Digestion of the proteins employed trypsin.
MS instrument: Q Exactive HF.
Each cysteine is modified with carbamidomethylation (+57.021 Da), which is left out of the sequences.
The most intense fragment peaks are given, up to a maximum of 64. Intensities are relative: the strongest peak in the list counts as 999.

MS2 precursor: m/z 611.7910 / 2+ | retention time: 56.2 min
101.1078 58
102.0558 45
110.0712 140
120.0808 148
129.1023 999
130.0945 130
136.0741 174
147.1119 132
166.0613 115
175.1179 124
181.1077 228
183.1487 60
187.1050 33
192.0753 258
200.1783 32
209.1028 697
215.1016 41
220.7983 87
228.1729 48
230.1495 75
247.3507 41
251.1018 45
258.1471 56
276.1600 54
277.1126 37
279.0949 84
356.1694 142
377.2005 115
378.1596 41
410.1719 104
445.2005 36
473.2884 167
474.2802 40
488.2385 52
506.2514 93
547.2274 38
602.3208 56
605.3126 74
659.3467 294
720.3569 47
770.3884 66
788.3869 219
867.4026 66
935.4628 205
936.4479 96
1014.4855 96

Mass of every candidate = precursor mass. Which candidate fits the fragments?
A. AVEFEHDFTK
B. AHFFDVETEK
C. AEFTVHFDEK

The peptide is AHFFDVETEK (B). The b and y ion matches total 1 for A, 9 for B and 2 for C.

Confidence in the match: 99%
Identified fragments: 147.11 y1 | 276.16 y2 | 377.20 y3 | 506.25 y4 | 605.31 y5 | 867.40 y7 | 1014.49 y8 | 209.10 b2 | 356.17 b3 | 129.10 y1-18 | 258.15 y2-18 | 488.24 y4-18 | 181.11 a2 | 410.17 internal FFD | 547.23 internal HFFD | 101.11 Imm-K | 102.06 Imm-E | 110.07 Imm-H | 120.08 Imm-F